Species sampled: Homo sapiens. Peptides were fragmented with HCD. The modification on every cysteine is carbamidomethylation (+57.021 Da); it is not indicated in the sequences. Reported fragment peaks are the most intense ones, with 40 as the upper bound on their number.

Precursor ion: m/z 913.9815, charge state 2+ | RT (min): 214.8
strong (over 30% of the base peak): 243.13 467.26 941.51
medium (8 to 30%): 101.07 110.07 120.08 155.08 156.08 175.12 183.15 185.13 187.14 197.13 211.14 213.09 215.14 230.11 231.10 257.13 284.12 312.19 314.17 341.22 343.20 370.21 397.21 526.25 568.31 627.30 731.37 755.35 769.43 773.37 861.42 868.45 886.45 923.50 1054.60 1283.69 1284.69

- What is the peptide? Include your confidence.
  LEATETQLPIYTPLTH
Assignment confidence: 0.99

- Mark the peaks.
  immonium Q (101.07), immonium H (110.07), y1 (156.08), LP-CO internal (183.15), LP internal (211.14), TE-H2O internal (213.09), a2 (215.14), TQ internal (230.11), TE internal (231.10), b2 (243.13), y2 (257.13), TPL internal (312.19), b3 (314.17), TQL internal (343.20), y3 (370.21), b4-H2O (397.21), y4 (467.26), b5-H2O (526.25), y5 (568.31), b6-H2O (627.30), y6 (731.37), b7-H2O (755.35), b7 (773.37), b8-H2O (868.45), b8 (886.45), y8-H2O (923.50), y8 (941.51), y9 (1054.60), y11 (1283.69), y11 isotope (1284.69)